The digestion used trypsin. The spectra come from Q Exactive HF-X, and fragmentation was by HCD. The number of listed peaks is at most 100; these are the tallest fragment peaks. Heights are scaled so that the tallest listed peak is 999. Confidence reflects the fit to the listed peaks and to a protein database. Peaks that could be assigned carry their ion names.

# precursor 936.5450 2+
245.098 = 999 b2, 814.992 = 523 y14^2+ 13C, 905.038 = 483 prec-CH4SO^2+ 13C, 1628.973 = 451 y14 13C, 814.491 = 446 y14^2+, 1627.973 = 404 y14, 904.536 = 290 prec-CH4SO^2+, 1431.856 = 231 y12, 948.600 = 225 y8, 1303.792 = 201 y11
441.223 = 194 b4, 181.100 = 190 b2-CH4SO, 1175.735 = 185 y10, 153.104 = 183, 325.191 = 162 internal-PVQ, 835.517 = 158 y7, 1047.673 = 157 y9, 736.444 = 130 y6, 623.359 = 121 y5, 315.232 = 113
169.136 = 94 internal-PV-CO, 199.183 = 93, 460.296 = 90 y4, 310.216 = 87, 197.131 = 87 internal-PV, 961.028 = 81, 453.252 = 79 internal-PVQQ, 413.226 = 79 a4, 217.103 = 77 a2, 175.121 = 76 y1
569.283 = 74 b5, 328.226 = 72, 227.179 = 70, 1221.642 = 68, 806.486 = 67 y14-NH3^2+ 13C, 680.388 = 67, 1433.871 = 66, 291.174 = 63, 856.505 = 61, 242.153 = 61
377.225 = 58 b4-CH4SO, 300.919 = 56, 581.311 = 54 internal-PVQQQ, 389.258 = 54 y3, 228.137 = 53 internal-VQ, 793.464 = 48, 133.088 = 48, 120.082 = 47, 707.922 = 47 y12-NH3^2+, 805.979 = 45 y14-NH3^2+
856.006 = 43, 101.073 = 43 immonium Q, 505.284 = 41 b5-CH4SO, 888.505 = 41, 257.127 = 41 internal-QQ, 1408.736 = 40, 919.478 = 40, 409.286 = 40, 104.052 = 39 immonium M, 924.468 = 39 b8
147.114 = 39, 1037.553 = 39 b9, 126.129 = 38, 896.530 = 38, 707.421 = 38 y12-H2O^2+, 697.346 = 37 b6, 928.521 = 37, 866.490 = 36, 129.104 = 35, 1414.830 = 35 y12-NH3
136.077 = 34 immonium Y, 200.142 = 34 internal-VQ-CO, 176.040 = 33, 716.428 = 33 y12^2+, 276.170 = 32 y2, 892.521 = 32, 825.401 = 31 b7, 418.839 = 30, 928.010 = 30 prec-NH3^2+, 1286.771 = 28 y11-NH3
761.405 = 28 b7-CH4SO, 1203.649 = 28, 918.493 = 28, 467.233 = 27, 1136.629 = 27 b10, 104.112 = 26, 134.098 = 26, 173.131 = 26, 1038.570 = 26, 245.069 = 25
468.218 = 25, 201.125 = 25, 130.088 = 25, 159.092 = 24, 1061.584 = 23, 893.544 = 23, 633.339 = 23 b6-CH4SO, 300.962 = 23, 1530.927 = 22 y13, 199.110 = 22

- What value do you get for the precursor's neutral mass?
  The value is 1871.075 Da, the product of (m/z − 1.00728) and 2.

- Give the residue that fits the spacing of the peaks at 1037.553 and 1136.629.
  The two peaks differ by 99.076; this matches valine (V), residue mass 99.068.

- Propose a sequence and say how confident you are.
  - PM[Oxidation]PVQQQVIVLYALTR - 0.85

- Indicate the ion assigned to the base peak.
  m/z 245.098 is assigned as b2, that is, the first 2 residues (PM), charge 1+.

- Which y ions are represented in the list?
  y1, y2, y3, y4, y5, y6, y7, y8, y9, y10, y11, y12, y13 and y14.

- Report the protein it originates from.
  ATP synthase subunit alpha (atpA, A0AB35FWJ9, Leuconostoc gelidum), residues 427 to 442; number of other genes with the same peptide: 1.

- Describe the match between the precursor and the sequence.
  The error is +22.2 ppm, given a calculated m/z of 936.5242.